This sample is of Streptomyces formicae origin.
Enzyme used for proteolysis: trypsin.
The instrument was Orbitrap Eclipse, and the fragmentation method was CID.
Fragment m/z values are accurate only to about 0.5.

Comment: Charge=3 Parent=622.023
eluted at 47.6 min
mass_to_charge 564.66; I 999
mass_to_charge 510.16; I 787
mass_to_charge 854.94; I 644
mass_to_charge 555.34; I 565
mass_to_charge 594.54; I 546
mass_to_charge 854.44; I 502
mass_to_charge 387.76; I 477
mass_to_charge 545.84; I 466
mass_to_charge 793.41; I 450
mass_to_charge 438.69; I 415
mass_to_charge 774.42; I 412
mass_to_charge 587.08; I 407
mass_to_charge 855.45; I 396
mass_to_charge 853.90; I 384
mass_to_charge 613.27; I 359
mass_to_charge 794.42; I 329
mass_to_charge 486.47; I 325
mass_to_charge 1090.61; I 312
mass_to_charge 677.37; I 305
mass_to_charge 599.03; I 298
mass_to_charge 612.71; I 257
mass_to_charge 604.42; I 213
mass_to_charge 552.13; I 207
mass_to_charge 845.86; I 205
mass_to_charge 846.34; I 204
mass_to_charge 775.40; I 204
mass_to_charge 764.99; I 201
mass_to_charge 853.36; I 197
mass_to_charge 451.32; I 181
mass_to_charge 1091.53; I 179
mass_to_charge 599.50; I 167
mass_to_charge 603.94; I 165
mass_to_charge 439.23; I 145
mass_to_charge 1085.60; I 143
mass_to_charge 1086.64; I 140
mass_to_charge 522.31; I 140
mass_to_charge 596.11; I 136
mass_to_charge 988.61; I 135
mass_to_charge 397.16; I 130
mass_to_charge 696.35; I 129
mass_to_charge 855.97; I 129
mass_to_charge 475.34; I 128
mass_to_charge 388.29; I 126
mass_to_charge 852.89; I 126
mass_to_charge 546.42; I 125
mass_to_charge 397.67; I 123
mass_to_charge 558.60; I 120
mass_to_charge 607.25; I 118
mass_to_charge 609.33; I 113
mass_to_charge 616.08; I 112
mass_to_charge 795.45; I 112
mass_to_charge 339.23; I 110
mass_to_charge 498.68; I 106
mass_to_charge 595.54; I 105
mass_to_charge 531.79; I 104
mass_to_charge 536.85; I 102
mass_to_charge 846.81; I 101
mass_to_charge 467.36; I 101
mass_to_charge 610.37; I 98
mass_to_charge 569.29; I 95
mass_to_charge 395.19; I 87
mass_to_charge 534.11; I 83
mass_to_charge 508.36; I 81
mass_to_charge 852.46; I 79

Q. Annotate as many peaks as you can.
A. y1+ +K(+304.21) 451.32; y3+ +PE 677.37; y3++ 339.23; y4+ +P 774.42; y4++ 387.76; y6+ +TL 988.61; b4++ 438.69; b6+ +TL 1090.61; b6++ 545.84; b7++ +P 594.54; p-H2O+++ 616.08; y4+ isotope 775.40; b6+ isotope 1091.53

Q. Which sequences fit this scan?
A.
  (+304.21)-HRYDTLPPEK(+304.21) - 95%

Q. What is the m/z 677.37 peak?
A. The m/z 677.37 peak is y3+, meaning the last 3 residues (PEK), charge 1+.